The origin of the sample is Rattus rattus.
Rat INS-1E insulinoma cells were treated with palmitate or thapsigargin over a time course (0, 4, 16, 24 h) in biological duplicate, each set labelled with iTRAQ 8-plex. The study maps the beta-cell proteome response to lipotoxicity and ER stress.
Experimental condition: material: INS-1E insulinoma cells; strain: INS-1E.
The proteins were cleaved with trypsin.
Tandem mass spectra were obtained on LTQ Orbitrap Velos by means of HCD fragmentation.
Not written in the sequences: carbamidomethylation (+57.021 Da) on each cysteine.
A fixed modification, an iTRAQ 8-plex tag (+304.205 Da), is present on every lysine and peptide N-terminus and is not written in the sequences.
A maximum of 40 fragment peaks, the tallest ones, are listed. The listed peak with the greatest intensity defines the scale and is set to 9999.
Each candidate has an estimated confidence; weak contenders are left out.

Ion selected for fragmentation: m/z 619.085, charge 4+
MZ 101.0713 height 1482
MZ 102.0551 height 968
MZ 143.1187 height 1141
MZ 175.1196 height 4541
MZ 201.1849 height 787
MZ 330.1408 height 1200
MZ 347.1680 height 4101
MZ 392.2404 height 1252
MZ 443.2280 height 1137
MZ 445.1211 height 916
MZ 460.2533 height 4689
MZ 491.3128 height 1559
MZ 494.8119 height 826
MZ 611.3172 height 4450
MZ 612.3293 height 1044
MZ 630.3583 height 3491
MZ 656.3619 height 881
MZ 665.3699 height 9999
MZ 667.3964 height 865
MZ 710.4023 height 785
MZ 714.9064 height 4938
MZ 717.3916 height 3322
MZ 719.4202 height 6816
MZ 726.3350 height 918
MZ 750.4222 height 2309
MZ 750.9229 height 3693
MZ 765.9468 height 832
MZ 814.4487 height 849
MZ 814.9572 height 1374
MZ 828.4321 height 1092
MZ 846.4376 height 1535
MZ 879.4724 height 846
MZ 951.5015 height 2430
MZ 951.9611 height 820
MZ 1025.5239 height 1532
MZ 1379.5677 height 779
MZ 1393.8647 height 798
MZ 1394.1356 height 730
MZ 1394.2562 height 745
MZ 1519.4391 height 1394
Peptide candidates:
1. SVIDLRPEDVAQESGILGDR: secure
Modifications: only the fixed ones | Chemical formula: C98[13C]7H177N30[15N]O37 | Monoisotopic mass: 2472.3127 Da | Share of listed intensity explained: 74% | Backbone bonds with an ion: 13 of 19 | Protein: Synaptotagmin-like protein 4 (Sytl4, Q8VHQ7) | Precursor neutral mass: 2472.311 Da | Residues whose order the peaks leave open: I3-D4, L5-R6, P7-D9, G15-I16, G18-D19
Annotated peaks: 101.0713 -> Imm-Q | 102.0551 -> Imm-E | 175.1196 -> y1 | 330.1408 -> y3-NH3 | 347.1680 -> y3 | 392.2404 -> b1 | 443.2280 -> y4-NH3 | 460.2533 -> y4 | 491.3128 -> b2 | 494.8119 -> b6²⁺ | 630.3583 -> y6 | 656.3619 -> b9-H2O²⁺ | 665.3699 -> b9²⁺ | 714.9064 -> b10²⁺ | 717.3916 -> y7 | 719.4202 -> b4 | 750.4222 -> b11²⁺ | 750.9229 -> b11²⁺+i | 814.4487 -> b12²⁺ | 814.9572 -> b12²⁺+i | 828.4321 -> y8-H2O | 846.4376 -> y8